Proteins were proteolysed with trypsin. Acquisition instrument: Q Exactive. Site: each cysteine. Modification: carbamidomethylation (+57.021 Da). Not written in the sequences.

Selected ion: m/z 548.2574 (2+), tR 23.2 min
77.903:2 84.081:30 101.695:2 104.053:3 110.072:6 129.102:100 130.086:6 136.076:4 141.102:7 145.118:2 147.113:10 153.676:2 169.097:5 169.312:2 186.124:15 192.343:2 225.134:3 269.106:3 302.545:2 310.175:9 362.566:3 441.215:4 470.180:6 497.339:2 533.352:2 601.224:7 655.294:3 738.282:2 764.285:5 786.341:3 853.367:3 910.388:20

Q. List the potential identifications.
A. GKGGSMHMYK
Confidence: very strong, 99%

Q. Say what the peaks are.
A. 84.081 [imm(K-NH3)], 104.053 [imm(M)], 110.072 [imm(H)], 129.102 [y1-H2O], 130.086 [y1-NH3], 136.076 [imm(Y)], 147.113 [y1], 169.097 [b2-NH3], 186.124 [b2], 225.134 [b3-H2O], 310.175 [y2], 441.215 [y3], 655.294 [b7], 786.341 [b8], 853.367 [y7], 910.388 [y8]

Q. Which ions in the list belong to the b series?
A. b2, b7 and b8.

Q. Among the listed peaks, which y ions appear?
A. y1, y2, y3, y7 and y8.

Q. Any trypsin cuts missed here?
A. The sequence shows 1: after K2.

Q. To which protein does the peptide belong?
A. pyruvate dehydrogenase (acetyl-transferring) (LtaPh_1813400, A0A640KF87, Leishmania tarentolae), residues 134 to 143.